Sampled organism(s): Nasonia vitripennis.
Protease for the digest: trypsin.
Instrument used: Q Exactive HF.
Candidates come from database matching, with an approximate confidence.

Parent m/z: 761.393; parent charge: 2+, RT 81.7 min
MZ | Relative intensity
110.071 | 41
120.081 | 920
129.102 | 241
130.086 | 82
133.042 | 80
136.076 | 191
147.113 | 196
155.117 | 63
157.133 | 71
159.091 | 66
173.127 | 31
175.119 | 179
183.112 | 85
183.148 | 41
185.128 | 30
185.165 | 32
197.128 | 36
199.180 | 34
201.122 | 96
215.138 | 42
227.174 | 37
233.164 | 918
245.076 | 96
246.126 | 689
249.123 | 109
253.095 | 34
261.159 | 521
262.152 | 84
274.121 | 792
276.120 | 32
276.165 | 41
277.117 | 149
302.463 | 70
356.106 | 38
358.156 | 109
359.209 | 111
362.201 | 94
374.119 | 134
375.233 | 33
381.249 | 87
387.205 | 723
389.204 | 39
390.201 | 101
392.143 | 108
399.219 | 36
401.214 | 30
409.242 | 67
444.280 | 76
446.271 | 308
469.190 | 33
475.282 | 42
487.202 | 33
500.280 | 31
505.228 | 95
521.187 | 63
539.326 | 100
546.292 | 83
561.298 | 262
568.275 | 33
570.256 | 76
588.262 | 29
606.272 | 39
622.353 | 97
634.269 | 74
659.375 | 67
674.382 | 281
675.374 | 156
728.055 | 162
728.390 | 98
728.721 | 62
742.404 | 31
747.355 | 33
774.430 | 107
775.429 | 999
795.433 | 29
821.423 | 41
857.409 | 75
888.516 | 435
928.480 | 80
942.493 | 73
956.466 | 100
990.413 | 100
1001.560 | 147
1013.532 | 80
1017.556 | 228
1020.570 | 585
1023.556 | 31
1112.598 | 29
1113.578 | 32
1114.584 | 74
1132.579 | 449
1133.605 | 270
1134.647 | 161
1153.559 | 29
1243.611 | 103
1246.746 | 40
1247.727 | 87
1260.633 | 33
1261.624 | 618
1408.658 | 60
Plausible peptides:
1. LFEDEITLDALSR (prob. 99%)
PTMs: none | Elemental formula: C67H108N16O24 | Intensity explained: 51% | Bonds covered: 11 of 12 | Observed mass: 1520.771 Da | Residues whose order the peaks leave open: L1-F2
Interpreted peaks: y7 775.429, F immonium 120.081, a2 233.164, y11 1261.624, b2 261.159, y10 1132.579, y8 888.516, y4 446.271, y6 674.382, y5 561.298, y9 1017.556, y1 175.119, internal-FE 277.117, internal-EDE 374.119, internal-FE-CO 249.123, internal-FED 392.143, y11-H2O 1243.611, b3 390.201, internal-ED 245.076, internal-LS 201.122, b4 505.228, internal-LS-H2O 183.112, y2 262.152, b5 634.269, internal-AL-CO 157.133, internal-FEDE 521.187, internal-IT 215.138, a5 606.272, internal-EDE-H2O 356.106, internal-IT-H2O 197.128, b6 747.355, internal-EDEI 487.202, y3 375.233, b11 1260.633, internal-LS-CO 173.127, y9-H2O^2 500.280, internal-AL 185.128